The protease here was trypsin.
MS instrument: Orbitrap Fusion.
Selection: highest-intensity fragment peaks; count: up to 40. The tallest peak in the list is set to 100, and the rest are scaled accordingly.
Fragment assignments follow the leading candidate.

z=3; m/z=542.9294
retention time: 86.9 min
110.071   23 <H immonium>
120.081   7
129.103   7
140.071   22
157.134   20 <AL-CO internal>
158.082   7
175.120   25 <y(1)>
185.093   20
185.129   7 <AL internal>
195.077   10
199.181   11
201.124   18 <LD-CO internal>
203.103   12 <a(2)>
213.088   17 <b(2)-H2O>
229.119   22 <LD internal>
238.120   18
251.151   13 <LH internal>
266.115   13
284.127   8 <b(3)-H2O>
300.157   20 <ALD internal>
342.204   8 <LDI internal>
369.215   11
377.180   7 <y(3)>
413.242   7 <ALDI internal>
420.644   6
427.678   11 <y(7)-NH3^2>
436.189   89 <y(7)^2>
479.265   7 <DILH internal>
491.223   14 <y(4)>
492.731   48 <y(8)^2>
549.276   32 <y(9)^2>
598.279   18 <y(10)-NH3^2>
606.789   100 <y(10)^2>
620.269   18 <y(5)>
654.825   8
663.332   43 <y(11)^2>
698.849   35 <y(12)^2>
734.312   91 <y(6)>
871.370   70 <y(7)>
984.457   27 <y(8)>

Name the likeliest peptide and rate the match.
ETALDILHNENSDR, 99%

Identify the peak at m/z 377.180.
The identity of the m/z 377.180 peak is y(3): the last 3 residues (SDR), charge 1+.